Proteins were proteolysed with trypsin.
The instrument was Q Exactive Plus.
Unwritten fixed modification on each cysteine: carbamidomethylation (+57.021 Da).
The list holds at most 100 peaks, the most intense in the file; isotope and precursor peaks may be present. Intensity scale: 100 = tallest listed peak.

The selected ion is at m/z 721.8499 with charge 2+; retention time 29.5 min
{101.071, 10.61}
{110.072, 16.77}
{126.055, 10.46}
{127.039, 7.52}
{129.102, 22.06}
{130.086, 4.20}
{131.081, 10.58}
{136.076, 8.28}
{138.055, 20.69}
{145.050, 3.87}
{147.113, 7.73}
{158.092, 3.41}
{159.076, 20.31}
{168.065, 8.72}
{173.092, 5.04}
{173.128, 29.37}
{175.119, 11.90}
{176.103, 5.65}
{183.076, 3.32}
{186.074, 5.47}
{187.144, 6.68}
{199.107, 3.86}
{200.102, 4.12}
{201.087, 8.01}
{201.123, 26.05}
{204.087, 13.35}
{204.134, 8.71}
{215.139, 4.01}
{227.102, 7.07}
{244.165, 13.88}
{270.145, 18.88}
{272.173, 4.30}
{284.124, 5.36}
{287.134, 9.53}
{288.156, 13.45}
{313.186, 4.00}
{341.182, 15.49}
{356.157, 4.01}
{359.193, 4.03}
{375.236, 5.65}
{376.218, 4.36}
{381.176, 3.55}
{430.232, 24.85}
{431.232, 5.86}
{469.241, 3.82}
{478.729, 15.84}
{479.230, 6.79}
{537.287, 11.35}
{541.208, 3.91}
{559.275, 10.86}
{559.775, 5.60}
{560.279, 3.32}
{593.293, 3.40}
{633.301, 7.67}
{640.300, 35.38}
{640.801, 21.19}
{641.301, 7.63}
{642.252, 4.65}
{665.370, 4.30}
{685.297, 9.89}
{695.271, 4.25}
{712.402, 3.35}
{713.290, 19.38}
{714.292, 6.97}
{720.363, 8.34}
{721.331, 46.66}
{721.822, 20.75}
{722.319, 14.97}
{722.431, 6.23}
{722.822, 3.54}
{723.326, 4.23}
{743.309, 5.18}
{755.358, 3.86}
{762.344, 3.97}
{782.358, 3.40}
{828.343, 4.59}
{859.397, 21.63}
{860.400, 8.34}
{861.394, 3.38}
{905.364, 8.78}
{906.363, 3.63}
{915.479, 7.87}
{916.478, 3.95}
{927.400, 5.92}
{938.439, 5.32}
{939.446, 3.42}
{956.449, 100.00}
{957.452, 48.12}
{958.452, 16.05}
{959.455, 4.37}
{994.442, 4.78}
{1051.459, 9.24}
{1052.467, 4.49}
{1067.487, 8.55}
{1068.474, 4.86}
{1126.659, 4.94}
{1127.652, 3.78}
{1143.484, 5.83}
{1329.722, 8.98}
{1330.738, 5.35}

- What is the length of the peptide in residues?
  Its length is 14 residues.

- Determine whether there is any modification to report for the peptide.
  No, none to report.

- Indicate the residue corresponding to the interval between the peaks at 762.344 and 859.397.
  The spacing comes out at 97.053. That corresponds to proline (P), residue mass 97.053.

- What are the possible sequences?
  SLSAQPPEGCTAPK
P(correct): 99%

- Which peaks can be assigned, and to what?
  956.449 (y9), 957.452 (y9 isotope), 173.128 (a2), 201.123 (b2), 129.102 (y1-H2O), 859.397 (y8), 270.145 (b3-H2O), 958.452 (y9 2nd isotope), 478.729 (y9++), 341.182 (b4-H2O), 244.165 (y2), 288.156 (b3), 101.071 (Q immonium), 287.134 (SAQ internal), 1067.487 (y10-NH3), 860.400 (y8 isotope), 147.113 (y1), 633.301 (y6), 479.230 (y9++ isotope), 284.124 (PEG internal), 938.439 (y9-H2O), 642.252 (PPEGCT internal), 959.455 (y9 3rd isotope), 130.086 (y1-NH3), 359.193 (b4), 762.344 (y7), 541.208 (PPEGC internal), 469.241 (b5-H2O), 381.176 (PPEG internal), 939.446 (y9-H2O isotope)

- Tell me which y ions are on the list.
  y1, y2, y6, y7, y8 and y9.

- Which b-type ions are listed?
  b2, b3 and b4.